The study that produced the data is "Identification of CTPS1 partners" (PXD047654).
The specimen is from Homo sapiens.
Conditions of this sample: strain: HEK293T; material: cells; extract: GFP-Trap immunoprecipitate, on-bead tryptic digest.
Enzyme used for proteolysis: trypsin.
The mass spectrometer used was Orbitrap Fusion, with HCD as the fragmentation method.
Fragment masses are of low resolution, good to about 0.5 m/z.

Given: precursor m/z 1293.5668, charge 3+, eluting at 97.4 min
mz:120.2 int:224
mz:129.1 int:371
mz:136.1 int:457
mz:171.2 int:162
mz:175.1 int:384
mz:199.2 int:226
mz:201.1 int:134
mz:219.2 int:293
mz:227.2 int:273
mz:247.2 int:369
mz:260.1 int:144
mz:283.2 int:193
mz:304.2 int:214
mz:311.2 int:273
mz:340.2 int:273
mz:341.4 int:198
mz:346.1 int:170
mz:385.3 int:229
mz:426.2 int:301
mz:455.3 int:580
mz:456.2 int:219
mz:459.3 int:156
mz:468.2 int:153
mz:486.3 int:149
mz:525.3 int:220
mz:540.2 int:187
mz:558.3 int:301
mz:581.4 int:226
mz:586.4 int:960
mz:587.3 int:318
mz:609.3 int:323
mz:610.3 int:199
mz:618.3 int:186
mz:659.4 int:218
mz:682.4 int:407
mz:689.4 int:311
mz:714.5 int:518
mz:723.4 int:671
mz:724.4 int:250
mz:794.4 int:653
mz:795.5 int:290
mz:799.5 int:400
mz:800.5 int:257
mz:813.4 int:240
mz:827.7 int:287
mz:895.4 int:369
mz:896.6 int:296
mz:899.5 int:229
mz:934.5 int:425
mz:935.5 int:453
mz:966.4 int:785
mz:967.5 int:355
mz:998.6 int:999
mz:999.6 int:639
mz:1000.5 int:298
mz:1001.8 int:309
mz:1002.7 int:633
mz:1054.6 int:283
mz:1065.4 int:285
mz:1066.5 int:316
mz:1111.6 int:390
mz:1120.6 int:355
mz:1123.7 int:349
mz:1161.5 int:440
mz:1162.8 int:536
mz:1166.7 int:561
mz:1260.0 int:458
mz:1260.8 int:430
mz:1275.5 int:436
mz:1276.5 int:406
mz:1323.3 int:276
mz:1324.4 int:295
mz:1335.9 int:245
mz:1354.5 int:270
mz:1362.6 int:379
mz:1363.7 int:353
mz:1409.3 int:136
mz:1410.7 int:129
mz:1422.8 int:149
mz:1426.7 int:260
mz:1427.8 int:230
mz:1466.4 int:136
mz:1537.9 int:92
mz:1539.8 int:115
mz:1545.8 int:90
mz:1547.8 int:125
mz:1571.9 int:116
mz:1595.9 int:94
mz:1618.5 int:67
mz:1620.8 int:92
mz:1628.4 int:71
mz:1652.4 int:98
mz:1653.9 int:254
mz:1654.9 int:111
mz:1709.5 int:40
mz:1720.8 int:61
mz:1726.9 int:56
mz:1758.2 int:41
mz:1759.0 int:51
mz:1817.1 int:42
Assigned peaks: 175.1 y1 +R, 609.3 y5, 723.4 y6 +N, 794.4 y7 +A, 998.6 y9 +GF, 1161.5 y10 +Y, 581.4 y10++, 1275.5 y11 +N, 1362.6 y12 +S, 1547.8 y14 +GQ, 895.4 y17++ +GNA, 1001.8 y19++ +GR, 201.1 b2 +EA, 1166.7 b22++, 304.2 y2 or b3, 120.2 imm. F, 136.1 imm. Y, 724.4 y6 13C, 795.5 y7 13C, 999.6 y9 13C, 1276.5 y11 13C, 1363.7 y12 13C
Sequences that fit:
1. EACPELDYFVVFSSVSCGRGNAGQSNYGFANSAM[+15.9949]ER (fairly confident)
Modified residues: oxidation on M34 | Formula: C165H244N46O57S3 | Precursor error: +0.4 ppm | Intensity explained: 30% | Source protein: Fatty acid synthase (FASN, P49327) | Residues: 2008-2043 | Organism: Homo sapiens | Order taken from the database: E1-A2, C3-C17, G18-R19, G20-A22, G23-Q24, G28-F29, S32-E35